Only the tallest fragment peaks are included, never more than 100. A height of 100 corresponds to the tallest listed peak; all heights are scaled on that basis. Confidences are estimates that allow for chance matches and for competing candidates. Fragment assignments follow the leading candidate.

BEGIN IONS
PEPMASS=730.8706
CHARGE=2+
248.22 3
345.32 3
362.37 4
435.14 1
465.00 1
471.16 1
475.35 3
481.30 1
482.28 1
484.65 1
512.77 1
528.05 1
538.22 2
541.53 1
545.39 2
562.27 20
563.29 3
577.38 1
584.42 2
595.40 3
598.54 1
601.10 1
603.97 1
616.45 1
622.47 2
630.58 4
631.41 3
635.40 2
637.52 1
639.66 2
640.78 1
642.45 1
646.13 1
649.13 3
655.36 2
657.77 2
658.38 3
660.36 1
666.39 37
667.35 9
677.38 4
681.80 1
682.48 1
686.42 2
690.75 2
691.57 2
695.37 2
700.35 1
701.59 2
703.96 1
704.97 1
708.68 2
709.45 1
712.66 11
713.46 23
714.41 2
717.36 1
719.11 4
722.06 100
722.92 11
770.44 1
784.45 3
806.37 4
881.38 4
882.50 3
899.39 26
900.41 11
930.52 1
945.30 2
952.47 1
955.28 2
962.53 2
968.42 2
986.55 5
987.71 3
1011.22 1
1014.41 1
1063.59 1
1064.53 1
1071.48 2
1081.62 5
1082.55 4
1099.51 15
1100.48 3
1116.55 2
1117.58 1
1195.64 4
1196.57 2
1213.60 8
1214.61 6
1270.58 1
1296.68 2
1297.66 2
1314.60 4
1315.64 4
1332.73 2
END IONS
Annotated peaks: y2 248.22, y4 475.35, y5 562.27, y5 isotope 563.29, y10++ 595.40, y12++ 666.39, y6 677.38, prec-H2O++ 722.06, b7 784.45, y7 806.37, b8-H2O 881.38, b8 899.39, b8 isotope 900.41, b9-H2O 968.42, b9 986.55, b9 isotope 987.71, a10 1071.48, b10-H2O 1081.62, b10 1099.51, b10 isotope 1100.48, b11-H2O 1195.64, b11 1213.60, b11 isotope 1214.61, b12-H2O 1296.68, b12 1314.60, b12 isotope 1315.64
Putative peptide: EAANLREDSLNTK
Confidence: 99%
Chemical formula: C59H101N19O24; Monoisotopic mass: 1459.7267 Da; Error: -0.0 ppm; Intensity explained: 63%; Bond coverage: 9 of 12; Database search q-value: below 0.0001; Observed mass: 1459.727 Da; Stretches of unproven order: N4-R6

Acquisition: The study covers Bathymodiolus thermophilus and Bathymodiolus azoricus. Experimental condition: material: gill tissue. Proteolysis: trypsin. MS2 resolution: low (0.5 m/z tolerance).